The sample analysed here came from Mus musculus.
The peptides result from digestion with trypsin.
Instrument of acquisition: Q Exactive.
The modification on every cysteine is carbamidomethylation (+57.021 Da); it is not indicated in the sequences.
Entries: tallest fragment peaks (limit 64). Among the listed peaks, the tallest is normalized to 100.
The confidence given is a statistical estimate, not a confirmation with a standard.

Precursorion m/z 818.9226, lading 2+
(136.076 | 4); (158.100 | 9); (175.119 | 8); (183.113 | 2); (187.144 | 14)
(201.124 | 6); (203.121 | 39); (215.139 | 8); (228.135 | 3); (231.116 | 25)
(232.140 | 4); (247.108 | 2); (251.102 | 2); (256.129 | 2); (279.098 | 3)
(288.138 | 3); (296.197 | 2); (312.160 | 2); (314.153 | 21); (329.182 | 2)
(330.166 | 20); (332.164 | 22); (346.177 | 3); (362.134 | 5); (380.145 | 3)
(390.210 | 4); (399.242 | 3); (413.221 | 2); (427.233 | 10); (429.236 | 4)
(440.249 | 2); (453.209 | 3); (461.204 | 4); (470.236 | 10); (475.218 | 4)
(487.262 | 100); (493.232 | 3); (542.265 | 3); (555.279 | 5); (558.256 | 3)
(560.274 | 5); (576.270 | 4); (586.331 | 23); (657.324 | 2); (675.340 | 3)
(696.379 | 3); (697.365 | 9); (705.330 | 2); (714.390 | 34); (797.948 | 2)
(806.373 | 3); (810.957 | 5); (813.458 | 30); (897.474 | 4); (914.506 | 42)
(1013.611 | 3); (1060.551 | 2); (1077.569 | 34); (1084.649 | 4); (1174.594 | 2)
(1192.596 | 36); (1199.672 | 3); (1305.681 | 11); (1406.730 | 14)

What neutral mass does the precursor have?
That works out to 1635.831 Da: (m/z − 1.00728) × 2.

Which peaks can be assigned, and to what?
{"136.076": "imm(Y)", "175.119": "y1", "183.113": "int(VT-18)", "187.144": "int(TL-28)", "201.124": "int(VT)", "203.121": "a2", "215.139": "int(TL)", "228.135": "int(VQ)", "231.116": "b2", "232.140": "y2", "251.102": "int(DY-28)", "256.129": "int(PGT)", "279.098": "int(DY)", "314.153": "b3-18", "329.182": "int(TVQ)", "330.166": "int(TLD)", "332.164": "b3", "362.134": "int(DYT-18)", "380.145": "int(DYT)", "390.210": "y4", "427.233": "b4-18", "429.236": "int(VTLD)", "470.236": "y5-17", "487.262": "y5", "493.232": "int(TLDY)", "542.265": "b5-18", "560.274": "b5", "586.331": "y6", "696.379": "y7-18", "697.365": "y7-17", "705.330": "b6-18", "714.390": "y7", "806.373": "b7-18", "813.458": "y8", "897.474": "y9-17", "914.506": "y9", "1060.551": "y10-17", "1077.569": "y10", "1174.594": "y11-18", "1192.596": "y11", "1305.681": "y12", "1406.730": "y13"}

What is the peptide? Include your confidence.
MVTLDYTVQVPGTGR
Probability: 0.99

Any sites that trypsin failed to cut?
None present.

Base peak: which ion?
The m/z 487.262 peak is y5, meaning the last 5 residues (PGTGR), charge 1+.

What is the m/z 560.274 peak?
The m/z 560.274 peak is b5, meaning the first 5 residues (MVTLD), charge 1+.